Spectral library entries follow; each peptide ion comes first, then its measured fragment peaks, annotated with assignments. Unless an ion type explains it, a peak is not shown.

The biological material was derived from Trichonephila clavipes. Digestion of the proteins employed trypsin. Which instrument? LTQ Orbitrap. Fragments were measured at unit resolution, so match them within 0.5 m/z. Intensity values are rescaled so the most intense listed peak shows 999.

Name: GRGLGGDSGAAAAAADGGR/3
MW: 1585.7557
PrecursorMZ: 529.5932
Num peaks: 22
232.25 36 y2
289.24 197 y3
386.24 38 y4-H2O
404.20 417 y4
414.61 31 b10++
450.33 81 b11++
457.24 63 y5-H2O
475.25 562 y5
485.80 507 b12++
521.28 160 b13++
546.30 408 y6
583.40 27 b15-H2O++
617.36 138 y7
700.20 142 b8
757.33 77 b9
759.27 24 y9
828.33 60 b10
899.36 96 b11
970.34 122 b12
1041.26 50 b13
1112.20 999 b14
1183.28 815 b15
How sure: 0.85

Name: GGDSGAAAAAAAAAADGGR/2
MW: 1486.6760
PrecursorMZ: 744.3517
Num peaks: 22
346.18 51 a5
404.19 119 y4
475.32 109 y5
487.24 999 y12++
569.38 53 b8-H2O
587.30 50 b8
617.34 136 y7
658.26 43 b9
688.47 175 y8
729.39 93 b10
759.56 90 y9
782.37 56 b11-H2O
800.29 117 b11
830.49 126 y10
853.45 37 b12-H2O
871.29 119 b12
901.62 49 y11
942.41 145 b13
972.49 52 y12
1013.39 133 b14
1043.51 52 y13
1084.55 129 b15
How sure: 0.90

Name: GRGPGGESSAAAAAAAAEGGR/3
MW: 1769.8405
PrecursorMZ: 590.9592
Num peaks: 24
232.22 53 y2
289.15 395 y3
418.24 439 y4
471.24 47 y5-H2O
489.36 454 y5
490.79 32 b12-H2O++
499.70 94 b12++
526.44 31 b13-H2O++
535.32 197 b13++
560.43 357 y6
561.81 106 b14-H2O++
570.76 558 b14++
597.44 78 b15-H2O++
606.29 459 b15++
611.36 52 b7
631.38 224 y7
632.76 174 b16-H2O++
641.88 999 b16++
668.40 116 b17-H2O++
677.26 799 b17++
761.46 35 b19-H2O++
770.24 501 b19++
773.33 41 y9
798.92 120 b20++
How sure: 0.90

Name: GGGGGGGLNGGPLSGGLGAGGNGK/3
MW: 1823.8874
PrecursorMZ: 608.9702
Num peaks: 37
318.13 54 y3
375.29 181 y4
432.33 489 y5
437.92 52 y11++
503.32 287 y6
513.23 110 b8
519.96 189 b14++
539.15 103 b15-H2O++
543.29 122 y7-NH3 or y13++
560.26 999 y7
591.13 121 y15-H2O++ or y15-NH3++
599.89 144 y15++
624.56 129 b17-H2O++
627.22 77 b9
633.41 667 b17++
652.98 105 b18-H2O++
656.98 57 y16++
661.74 386 b18++
673.53 54 y8
688.52 201 b19-H2O++
712.42 59 y9-H2O
717.01 81 b20-H2O++
723.43 43 b11-H2O
725.98 394 b20++
732.98 42 y18-H2O++
741.19 72 b11
754.49 197 b21++
769.44 113 y10-H2O
787.39 112 y10
811.60 96 b22++
839.88 73 b23++
874.53 109 y11
933.49 42 b13-H2O
951.31 209 b13
1038.51 78 b14
1152.37 603 b16
1393.56 742 b19
How sure: 0.99